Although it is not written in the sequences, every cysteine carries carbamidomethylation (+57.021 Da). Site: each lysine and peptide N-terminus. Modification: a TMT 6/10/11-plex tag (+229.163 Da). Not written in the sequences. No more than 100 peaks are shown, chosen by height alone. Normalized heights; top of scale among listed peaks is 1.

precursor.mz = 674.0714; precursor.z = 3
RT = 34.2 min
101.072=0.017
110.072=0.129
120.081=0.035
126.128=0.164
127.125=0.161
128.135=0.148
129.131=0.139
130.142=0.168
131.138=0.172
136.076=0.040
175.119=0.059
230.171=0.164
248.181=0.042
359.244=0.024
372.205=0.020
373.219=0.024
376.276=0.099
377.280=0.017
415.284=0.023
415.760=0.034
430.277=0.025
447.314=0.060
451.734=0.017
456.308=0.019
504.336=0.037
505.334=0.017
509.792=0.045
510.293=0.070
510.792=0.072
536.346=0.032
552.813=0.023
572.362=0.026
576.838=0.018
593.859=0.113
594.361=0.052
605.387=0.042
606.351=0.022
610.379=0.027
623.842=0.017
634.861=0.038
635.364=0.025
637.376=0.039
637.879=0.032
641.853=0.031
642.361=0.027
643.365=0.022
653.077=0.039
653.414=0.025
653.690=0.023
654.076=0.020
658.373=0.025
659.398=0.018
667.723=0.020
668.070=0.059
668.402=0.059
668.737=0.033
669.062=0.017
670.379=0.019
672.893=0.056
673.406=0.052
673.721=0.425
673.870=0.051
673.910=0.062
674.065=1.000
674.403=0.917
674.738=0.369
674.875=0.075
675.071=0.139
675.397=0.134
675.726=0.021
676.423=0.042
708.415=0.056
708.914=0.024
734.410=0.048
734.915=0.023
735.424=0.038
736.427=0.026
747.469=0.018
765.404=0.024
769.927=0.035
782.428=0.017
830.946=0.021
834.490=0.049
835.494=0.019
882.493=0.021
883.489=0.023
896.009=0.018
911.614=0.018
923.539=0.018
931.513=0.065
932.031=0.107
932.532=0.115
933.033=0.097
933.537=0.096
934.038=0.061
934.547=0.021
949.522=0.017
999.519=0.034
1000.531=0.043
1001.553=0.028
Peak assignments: 131.138 = reporter, 130.142 = reporter, 126.128 = reporter, 230.171 = cleaved tag, 127.125 = reporter, 128.135 = reporter, 129.131 = reporter, 593.859 = b6++, 376.276 = y1, 931.513 = y7-H2O, 668.402 = parent-H2O+++ iso1, 668.070 = parent-H2O+++, 708.415 = b9++, 594.361 = b6++ iso1, 834.490 = y6, 605.387 = y3, 676.423 = y4, 637.376 = b7++, 504.336 = y2, 668.737 = parent-H2O+++ iso2, 637.879 = b7++ iso1, 536.346 = b5++, 708.914 = b9++ iso1, 415.284 = b3++, 835.494 = y6 iso1, 747.469 = y5, 659.398 = y4-NH3, 377.280 = y1 iso1, 101.072 = imm. Q, 949.522 = y7, 505.334 = y2 iso1
Rank 1: LKELEDSAATQK (firm)
Chemical formula: C80[13C]12H157N18[15N]3O28
Monoisotopic mass: 2019.1821 Da
Bonds covered: 8 of 11
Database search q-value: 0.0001
Protein: Monoacylglycerol lipase ABHD6 (Abhd6, Q5XI64)
Protein positions: 188-199
Species: Rattus norvegicus
Order not shown by the fragments: L1-E3, L4-E5

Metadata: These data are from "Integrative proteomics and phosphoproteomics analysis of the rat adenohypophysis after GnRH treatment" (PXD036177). Sample source (organism): Rattus norvegicus. Enzyme: trypsin. Instrument: Q Exactive HF; fragmentation: HCD.